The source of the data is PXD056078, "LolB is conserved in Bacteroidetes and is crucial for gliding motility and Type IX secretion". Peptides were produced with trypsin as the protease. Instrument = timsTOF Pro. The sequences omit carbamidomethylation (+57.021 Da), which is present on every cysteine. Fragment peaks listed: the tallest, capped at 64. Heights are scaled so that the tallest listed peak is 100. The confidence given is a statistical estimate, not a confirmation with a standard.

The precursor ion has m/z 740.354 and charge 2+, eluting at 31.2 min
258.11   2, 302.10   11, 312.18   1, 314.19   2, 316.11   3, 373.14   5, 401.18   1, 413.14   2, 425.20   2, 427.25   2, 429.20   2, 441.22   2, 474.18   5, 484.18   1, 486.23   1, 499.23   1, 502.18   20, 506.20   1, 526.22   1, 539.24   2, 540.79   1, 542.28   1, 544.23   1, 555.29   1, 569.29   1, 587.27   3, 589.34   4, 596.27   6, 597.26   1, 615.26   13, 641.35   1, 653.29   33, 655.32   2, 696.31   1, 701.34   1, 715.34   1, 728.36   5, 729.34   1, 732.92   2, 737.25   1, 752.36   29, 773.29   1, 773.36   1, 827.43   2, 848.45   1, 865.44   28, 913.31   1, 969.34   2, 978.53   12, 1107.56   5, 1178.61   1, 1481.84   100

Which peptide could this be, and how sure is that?
DADAEIIVGGNYDK, 0.99

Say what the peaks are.
258.11 -> int ADA, 302.10 -> b3, 316.11 -> int DAE, 373.14 -> b4, 425.20 -> y3, 474.18 -> a5, 502.18 -> b5, 539.24 -> y4, 596.27 -> y5, 597.26 -> b6-H2O, 615.26 -> b6, 653.29 -> y6, 728.36 -> b7, 752.36 -> y7, 827.43 -> b8, 865.44 -> y8, 978.53 -> y9, 1107.56 -> y10, 1178.61 -> y11